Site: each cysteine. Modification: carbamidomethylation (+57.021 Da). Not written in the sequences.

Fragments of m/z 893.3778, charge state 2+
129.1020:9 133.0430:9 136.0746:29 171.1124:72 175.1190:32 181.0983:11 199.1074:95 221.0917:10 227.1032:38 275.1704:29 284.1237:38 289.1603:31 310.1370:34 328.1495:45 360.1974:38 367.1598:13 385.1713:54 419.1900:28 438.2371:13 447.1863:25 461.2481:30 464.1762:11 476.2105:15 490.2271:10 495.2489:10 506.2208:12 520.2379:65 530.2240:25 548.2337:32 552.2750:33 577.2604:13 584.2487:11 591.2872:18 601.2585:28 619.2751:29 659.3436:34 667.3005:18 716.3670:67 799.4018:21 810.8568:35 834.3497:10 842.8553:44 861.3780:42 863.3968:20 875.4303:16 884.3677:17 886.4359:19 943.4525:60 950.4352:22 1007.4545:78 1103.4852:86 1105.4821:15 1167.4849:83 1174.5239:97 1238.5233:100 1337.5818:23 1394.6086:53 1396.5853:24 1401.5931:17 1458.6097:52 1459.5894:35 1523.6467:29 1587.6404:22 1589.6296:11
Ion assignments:
m/z 175.1190: y1+
m/z 289.1603: y2+
m/z 360.1974: y3+
m/z 461.2481: y4+
m/z 659.3436: y6+
m/z 716.3670: y7+
m/z 863.3968: y8+
m/z 950.4352: y9+
m/z 1007.4545: y10+
m/z 1167.4849: y11+
m/z 584.2487: y11++
m/z 1238.5233: y12+
m/z 1401.5931: y13+
m/z 1458.6097: y14+
m/z 1587.6404: y15+
m/z 842.8553: y16++
m/z 199.1074: b2+
m/z 328.1495: b3+
m/z 385.1713: b4+
m/z 548.2337: b5+
m/z 619.2751: b6+
m/z 799.4018: y8-CH4SO+
m/z 886.4359: y9-CH4SO+
m/z 943.4525: y10-CH4SO+
m/z 1103.4852: y11-CH4SO+
m/z 1174.5239: y12-CH4SO+
m/z 1337.5818: y13-CH4SO+
m/z 1394.6086: y14-CH4SO+
m/z 1523.6467: y15-CH4SO+
m/z 810.8568: y16-CH4SO++
m/z 834.3497: y16-NH3++
m/z 181.0983: b2-H2O+
m/z 310.1370: b3-H2O+
m/z 367.1598: b4-H2O+
m/z 530.2240: b5-H2O+
m/z 601.2585: b6-H2O+
m/z 171.1124: a2+
m/z 520.2379: a5+
m/z 861.3780: parent-CH4SO++
m/z 884.3677: parent-H2O++
m/z 221.0917: GY internal
m/z 227.1032: PE internal
m/z 284.1237: PEG internal
m/z 447.1863: PEGY internal
m/z 133.0430: imm C(cam)
m/z 136.0746: imm Y
Proposed sequence: TPEGYACGSM[+15.9949]GPTTANR (99%)
PTMs: oxidation on M10; Chemical formula: C71H112N22O28S2; Theoretical neutral mass: 1784.7458 Da; Precursor mass error: -2.7 ppm; Intensity explained: 85%; Neutral mass: 1784.741 Da; Residues the ladder does not order: P12-T13

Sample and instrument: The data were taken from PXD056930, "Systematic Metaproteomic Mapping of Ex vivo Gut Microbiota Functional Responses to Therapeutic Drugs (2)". Digested with trypsin. Fragmentation was carried out by HCD, with Orbitrap Exploris 480 as the instrument.